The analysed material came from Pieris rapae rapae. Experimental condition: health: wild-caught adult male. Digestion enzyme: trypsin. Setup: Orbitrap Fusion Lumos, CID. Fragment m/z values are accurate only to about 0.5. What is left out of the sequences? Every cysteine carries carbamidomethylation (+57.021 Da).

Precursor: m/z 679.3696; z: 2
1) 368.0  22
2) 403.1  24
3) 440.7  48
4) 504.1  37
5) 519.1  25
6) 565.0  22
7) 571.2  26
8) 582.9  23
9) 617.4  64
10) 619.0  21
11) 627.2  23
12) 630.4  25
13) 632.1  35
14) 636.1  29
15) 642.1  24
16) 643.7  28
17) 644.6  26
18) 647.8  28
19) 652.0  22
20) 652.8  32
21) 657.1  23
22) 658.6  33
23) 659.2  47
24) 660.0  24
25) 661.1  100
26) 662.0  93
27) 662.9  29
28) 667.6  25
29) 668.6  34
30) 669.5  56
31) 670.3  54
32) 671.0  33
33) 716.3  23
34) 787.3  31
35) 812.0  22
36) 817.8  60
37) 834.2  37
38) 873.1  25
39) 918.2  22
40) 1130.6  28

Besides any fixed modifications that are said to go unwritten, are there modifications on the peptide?
No, none.

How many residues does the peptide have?
A total of 12 residues.

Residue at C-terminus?
Arginine, i.e. R.

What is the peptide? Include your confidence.
DINDIAVLTLDR [98%]

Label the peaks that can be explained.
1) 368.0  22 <?>
2) 403.1  24 <y3>
3) 440.7  48 <?>
4) 504.1  37 <y4>
5) 519.1  25 <?>
6) 565.0  22 <?>
7) 571.2  26 <b5>
8) 582.9  23 <?>
9) 617.4  64 <y5>
10) 619.0  21 <?>
11) 627.2  23 <?>
12) 630.4  25 <?>
13) 632.1  35 <?>
14) 636.1  29 <?>
15) 642.1  24 <b6>
16) 643.7  28 <?>
17) 644.6  26 <?>
18) 647.8  28 <?>
19) 652.0  22 <?>
20) 652.8  32 <?>
21) 657.1  23 <?>
22) 658.6  33 <?>
23) 659.2  47 <?>
24) 660.0  24 <?>
25) 661.1  100 <?>
26) 662.0  93 <?>
27) 662.9  29 <?>
28) 667.6  25 <?>
29) 668.6  34 <?>
30) 669.5  56 <?>
31) 670.3  54 <?>
32) 671.0  33 <?>
33) 716.3  23 <y6>
34) 787.3  31 <y7>
35) 812.0  22 <?>
36) 817.8  60 <?>
37) 834.2  37 <?>
38) 873.1  25 <?>
39) 918.2  22 <?>
40) 1130.6  28 <?>

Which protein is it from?
Peptidase S1 domain-containing protein (PIBRA_LOCUS1108, A0A9P0SUE7, Pieris brassicae), residues 99 to 110; number of other genes with the same peptide: 3.

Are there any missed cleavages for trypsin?
Zero missed sites.